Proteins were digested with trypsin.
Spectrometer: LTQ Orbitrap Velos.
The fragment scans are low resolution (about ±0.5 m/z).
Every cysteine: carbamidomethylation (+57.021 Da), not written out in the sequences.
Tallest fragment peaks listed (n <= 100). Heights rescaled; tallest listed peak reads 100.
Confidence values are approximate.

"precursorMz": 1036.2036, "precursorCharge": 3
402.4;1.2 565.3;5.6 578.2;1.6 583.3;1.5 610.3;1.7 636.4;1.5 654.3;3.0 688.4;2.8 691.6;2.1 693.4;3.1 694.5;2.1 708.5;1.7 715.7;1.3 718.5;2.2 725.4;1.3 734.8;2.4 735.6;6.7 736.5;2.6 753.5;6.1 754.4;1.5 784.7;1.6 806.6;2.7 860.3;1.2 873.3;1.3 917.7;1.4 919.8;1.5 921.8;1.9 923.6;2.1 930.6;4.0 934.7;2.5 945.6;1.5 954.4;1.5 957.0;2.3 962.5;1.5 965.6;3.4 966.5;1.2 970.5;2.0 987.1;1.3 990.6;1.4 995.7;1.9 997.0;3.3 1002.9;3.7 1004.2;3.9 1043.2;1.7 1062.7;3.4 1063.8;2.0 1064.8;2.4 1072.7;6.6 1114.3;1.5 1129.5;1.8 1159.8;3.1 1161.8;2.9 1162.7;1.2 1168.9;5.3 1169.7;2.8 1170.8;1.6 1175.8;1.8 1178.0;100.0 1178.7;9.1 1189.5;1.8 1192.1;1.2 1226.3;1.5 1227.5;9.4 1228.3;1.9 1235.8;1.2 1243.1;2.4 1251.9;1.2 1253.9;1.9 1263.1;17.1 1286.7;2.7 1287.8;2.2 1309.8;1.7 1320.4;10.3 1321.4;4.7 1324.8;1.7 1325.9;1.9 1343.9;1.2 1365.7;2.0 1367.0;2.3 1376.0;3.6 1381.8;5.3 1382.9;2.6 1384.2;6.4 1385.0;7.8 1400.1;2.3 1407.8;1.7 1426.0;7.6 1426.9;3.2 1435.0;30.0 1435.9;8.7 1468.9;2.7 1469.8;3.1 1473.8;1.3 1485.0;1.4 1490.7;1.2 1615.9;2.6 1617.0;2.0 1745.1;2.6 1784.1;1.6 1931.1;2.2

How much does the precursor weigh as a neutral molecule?
The neutral mass is 3105.589 Da, from (m/z − 1.00728) × 3.

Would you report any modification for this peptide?
None.

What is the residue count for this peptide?
It has 28 residues.

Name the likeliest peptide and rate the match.
THTQDAVPLTLGQEFSGYVQQIKYGVAR
Match probability: 99%

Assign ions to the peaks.
b6 = 654.3; y12^2+ = 691.6; y6 = 693.4; b7 = 753.5; b7 isotope = 754.4; y7 = 806.6; y8 = 934.7; y17^2+ = 965.6; y9 = 1062.7; y9 isotope = 1063.8; b10 = 1064.8; y19^2+ = 1072.7; b11-H2O = 1159.8; y10 = 1161.8; y10 isotope = 1162.7; y21^2+ = 1178.0; y22^2+ = 1227.5; y23^2+ or b23-H2O^2+ = 1263.1; y24^2+ = 1320.4; y26-H2O^2+ = 1426.0; y26^2+ = 1435.0; y13 = 1468.9; y13 isotope = 1469.8; y14 = 1615.9; y14 isotope = 1617.0; y15 = 1745.1

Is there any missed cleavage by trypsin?
1, C-terminal to K23.